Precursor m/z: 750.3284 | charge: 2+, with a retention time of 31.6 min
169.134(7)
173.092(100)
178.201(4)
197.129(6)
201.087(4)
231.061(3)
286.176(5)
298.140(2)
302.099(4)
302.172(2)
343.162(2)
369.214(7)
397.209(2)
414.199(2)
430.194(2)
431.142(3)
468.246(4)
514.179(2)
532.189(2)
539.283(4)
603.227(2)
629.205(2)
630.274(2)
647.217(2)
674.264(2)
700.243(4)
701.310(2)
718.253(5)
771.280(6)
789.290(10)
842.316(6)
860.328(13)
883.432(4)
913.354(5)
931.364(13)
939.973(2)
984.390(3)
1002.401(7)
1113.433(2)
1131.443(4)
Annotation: 169.13 is internal PV-CO, 173.09 is y2, 197.13 is internal PV, 201.09 is internal AE, 231.06 is b2, 298.14 is internal AEP, 302.10 is b3, 343.16 is internal AAAE, 369.21 is y4, 397.21 is internal AEPV, 431.14 is b4, 514.18 is b5-H2O, 532.19 is b5, 629.21 is b6-H2O, 647.22 is b6, 700.24 is b7-H2O, 718.25 is b7, 771.28 is b8-H2O, 789.29 is b8, 842.32 is b9-H2O, 860.33 is b9, 913.35 is b10-H2O, 931.36 is b10, 984.39 is b11-H2O, 1002.40 is b11, 1113.43 is b12-H2O, 1131.44 is b12
Ranked matches:
1. DDAETDAAAAAEPVPG - firm
PTMs: none; Monoisotopic mass: 1498.6423 Da; Matched intensity: 86%; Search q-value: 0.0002; Source protein: Small ribosomal subunit protein eS1 (LOC112294934, A9RMS0); Location: 249-264; Protein's organism: Physcomitrium patens; Precursor neutral mass: 1498.642 Da

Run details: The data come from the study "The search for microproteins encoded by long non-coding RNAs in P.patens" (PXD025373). The sample is from Physcomitrium patens. Experimental condition: material: gametophore; extract: endogenous peptides. The peptides were analyzed without enzymatic digestion. Acquired on Q Exactive HF with HCD.